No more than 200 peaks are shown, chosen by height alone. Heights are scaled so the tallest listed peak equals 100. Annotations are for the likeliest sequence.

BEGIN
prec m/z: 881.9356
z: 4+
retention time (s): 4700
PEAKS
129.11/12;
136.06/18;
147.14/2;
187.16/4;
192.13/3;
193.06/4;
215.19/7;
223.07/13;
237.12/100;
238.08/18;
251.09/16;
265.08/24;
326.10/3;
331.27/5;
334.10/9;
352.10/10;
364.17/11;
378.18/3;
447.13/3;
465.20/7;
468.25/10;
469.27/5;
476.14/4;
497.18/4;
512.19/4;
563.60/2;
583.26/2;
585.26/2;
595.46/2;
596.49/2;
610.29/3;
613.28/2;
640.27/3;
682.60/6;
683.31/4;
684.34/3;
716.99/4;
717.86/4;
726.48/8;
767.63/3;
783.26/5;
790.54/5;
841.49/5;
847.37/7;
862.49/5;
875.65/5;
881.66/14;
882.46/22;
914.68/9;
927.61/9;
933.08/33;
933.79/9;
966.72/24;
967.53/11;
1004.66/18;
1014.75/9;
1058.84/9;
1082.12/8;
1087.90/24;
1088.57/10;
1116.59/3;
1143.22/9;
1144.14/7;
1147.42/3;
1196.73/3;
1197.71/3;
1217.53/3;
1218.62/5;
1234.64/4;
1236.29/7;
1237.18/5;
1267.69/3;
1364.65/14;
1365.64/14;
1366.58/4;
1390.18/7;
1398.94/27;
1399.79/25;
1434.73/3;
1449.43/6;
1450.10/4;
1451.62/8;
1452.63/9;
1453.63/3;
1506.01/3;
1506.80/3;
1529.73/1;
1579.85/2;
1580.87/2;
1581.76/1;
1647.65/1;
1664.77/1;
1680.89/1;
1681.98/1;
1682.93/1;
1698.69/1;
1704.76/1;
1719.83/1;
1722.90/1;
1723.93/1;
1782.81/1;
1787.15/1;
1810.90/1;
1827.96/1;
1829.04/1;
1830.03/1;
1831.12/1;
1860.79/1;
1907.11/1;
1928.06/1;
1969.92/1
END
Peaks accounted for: y1+ (147.14) | y3+ (331.27) | y4+ (468.25) | y5+ (583.26) | y7+ (847.37) | y10+ (1267.69) | y11+ (1364.65) | y12+ (1451.62) | y12++ (726.48) | y13++ (790.54) | y15++ (914.68) | y17++ (1014.75) | y19++ (1143.22) | y20++ (1236.29) | y23++ (1398.94) | y23+++ (933.08) | y24++ (1449.43) | y24+++ (966.72) | y25++ (1506.01) | y26+++ (1058.84) | y27+++ (1087.90) | b2+ (265.08) | b3+ (352.10) | y1-H2O+ (129.11) | y12-NH3+ (1434.73) | b3-H2O+ (334.10) | b4-H2O+ (497.18) | a2+ (237.12) | imm. Y (136.06) | y11+ isotope (1365.64) | y12+ isotope (1452.63)
Potential peptides:
  TYSYLTPDLWKETVFTKSPYQEYTDHLAK (0.99)
Mods: none | Elemental formula: C165H238N36O50 | Calculated monoisotopic mass: 3523.7188 Da | Share of listed intensity explained: 54% | Cleavages seen: 18 of 28 | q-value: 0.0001 | Protein: Small ribosomal subunit protein uS5 (rps2.S, A0A1L8EQX4) | Location: 234-262 | Protein's organism: Xenopus laevis | Observed mass: 3523.713 Da | Order not fixed by the main ion series: T1-Y2, P7-L9, K11-E12, T13-V14, F15-T16, Y20-E22, Y23-T24, L27-A28

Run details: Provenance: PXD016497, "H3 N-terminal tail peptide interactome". The biological source of the sample is Xenopus laevis. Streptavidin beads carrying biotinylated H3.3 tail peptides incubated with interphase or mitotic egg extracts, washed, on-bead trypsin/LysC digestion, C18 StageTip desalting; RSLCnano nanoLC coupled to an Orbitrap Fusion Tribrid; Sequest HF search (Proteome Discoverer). Digestion was done with trypsin. Ion dissociation was performed by HCD. Low-resolution MS/MS; allow 0.5 m/z on fragment masses.